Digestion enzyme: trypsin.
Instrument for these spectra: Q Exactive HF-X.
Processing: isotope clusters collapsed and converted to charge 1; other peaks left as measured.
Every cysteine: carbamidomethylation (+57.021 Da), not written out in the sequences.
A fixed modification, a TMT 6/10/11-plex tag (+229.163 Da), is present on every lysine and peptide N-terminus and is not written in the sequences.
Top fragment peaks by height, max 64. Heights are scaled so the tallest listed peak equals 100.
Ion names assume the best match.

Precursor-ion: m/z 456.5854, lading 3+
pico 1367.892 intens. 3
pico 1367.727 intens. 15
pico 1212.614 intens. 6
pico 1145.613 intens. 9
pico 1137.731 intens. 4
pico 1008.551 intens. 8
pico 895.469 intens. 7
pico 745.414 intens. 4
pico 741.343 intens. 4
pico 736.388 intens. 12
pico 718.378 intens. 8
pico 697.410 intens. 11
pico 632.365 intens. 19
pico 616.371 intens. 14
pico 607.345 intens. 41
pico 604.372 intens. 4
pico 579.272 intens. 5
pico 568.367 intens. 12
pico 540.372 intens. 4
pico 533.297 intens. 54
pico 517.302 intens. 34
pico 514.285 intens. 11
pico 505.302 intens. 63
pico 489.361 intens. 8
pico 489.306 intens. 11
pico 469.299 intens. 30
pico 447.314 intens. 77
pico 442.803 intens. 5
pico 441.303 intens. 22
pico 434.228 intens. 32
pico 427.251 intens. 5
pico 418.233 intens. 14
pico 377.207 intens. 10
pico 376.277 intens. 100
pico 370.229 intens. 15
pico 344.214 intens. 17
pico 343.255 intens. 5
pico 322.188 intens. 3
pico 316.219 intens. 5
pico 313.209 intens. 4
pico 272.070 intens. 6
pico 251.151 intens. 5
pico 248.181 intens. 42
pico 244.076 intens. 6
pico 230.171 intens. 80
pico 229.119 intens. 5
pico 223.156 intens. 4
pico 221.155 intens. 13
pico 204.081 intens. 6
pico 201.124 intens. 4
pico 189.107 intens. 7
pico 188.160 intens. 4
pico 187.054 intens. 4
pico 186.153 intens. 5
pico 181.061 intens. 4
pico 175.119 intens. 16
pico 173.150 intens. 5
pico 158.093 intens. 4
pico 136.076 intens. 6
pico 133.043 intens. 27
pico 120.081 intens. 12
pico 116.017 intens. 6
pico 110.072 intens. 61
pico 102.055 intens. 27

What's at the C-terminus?
Lysine [K].

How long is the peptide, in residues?
8 residues.

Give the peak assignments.
- y1 +K, 376.277
- y2 +A, 447.314
- y3 +C, 607.345
- y4 +E, 736.388
- y5^2 +V, 418.233
- b1 +M[Oxidation], 377.207
- b2 +G, 434.228
- b3 +V, 533.297
- b4 +V, 632.365
- y4-H2O, 718.378
- b2-CH4SO, 370.229
- b3-CH4SO, 469.299
- b4-CH4SO, 568.367
- b5-CH4SO, 697.410
- a3, 505.302
- a4, 604.372
- int(VE-CO), 201.124
- int(VE), 229.119
- imm(E), 102.055
- imm(C(cam)), 133.043
- tag ion, 230.171

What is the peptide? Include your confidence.
M[Oxidation]GVVECAK [firm]

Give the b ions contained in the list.
b1, b2, b3 and b4.